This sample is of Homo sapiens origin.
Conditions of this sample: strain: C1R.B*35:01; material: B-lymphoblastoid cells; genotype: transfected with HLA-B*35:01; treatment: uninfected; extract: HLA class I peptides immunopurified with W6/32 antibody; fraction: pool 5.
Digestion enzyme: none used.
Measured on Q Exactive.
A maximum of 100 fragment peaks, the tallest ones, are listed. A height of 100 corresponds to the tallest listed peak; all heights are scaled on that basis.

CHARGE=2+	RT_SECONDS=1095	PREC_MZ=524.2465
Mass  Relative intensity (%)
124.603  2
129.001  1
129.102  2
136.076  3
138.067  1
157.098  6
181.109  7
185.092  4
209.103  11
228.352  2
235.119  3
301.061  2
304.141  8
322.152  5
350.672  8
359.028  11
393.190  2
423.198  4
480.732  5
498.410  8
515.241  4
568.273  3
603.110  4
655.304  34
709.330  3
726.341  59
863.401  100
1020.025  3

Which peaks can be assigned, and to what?
136.076 Y immonium, 157.098 a2+, 181.109 int(HA-CO), 185.092 b2+, 209.103 int(HA), 235.119 int(PH), 304.141 b3-H2O+, 322.152 b3+, 393.190 b4+, 423.198 y7-H2O++, 480.732 y8++, 515.241 precursor-H2O++, 568.273 y4+, 655.304 y5+, 726.341 y6+, 863.401 y7+

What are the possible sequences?
SPHASTREY
Estimated confidence: confident, 99%

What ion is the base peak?
The peak at m/z 863.401 is assigned to y7+, which represents the last 7 residues (HASTREY), charge 1+.

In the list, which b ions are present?
b2, b3 and b4.